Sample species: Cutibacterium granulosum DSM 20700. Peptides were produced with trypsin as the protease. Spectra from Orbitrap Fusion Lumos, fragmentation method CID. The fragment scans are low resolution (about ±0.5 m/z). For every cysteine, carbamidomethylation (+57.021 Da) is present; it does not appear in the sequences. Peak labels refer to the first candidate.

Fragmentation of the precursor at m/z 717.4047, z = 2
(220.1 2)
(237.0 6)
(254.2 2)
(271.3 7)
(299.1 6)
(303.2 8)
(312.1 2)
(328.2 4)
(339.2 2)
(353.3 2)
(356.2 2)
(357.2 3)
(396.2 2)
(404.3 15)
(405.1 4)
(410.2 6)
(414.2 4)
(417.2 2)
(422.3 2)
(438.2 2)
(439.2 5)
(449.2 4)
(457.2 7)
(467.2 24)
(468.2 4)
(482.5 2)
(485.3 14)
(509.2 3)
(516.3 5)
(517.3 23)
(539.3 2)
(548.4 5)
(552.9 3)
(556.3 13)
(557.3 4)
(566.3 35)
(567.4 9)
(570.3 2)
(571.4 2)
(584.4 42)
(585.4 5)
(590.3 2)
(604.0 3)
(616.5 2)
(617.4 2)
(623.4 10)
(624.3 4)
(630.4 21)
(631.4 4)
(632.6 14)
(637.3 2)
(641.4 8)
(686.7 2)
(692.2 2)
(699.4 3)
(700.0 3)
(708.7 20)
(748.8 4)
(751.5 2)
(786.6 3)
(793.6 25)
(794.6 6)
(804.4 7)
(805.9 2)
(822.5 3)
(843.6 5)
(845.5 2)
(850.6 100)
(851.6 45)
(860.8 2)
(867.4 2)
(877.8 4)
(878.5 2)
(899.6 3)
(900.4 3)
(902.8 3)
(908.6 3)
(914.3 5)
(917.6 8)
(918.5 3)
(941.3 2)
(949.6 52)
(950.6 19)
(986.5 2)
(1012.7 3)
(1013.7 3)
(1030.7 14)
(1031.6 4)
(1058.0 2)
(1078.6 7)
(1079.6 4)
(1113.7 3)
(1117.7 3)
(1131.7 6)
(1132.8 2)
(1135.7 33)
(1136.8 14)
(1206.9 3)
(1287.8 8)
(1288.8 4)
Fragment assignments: y3 at 303.2, y4 at 404.3, y5 at 517.3, y6 at 630.4, y7 at 793.6, y8 at 850.6, y9 at 949.6, y11 at 1135.7, y13^2 at 632.6, b5 at 356.2, b6 at 485.3, b7 at 584.4, b8 at 641.4, b9 at 804.4, b10 at 917.6, b11 at 1030.7, b12 at 1131.7, b14 at 1287.8, y11-H2O at 1117.7, b6-H2O at 467.2, b7-H2O at 566.3, b8-H2O at 623.4, b10-H2O at 899.6, b11-H2O at 1012.7, b12-H2O at 1113.7, a4 at 271.3, a5 at 328.2, a6 at 457.2, a7 at 556.3, precursor-H2O^2 at 708.7, y4 M+1 at 405.1, b6-H2O M+1 at 468.2, b7-H2O M+1 at 567.4, b7 M+1 at 585.4, b8-H2O M+1 at 624.3, y6 M+1 at 631.4, y7 M+1 at 794.6, y8 M+1 at 851.6, b10 M+1 at 918.5, y9 M+1 at 950.6, b11 M+1 at 1031.6, b12 M+1 at 1132.8, y11 M+1 at 1136.8, b14 M+1 at 1288.8
Peptide call: GLGAGEVGYLITGVK
Estimated probability: 0.99
Modifications: none | Formula: C65H108N16O20 | Calculated mass: 1432.7926 Da | Mass error: +1.6 ppm | Cleavages seen: 11 of 14 | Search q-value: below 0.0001 | Protein: Elongation factor 4 (lepA, U1FA64) | Protein positions: 260-274 | Organism: Cutibacterium granulosum | Measured neutral mass: 1432.795 Da | Residues the ladder does not order: G1-L2, G3-A4, G13-V14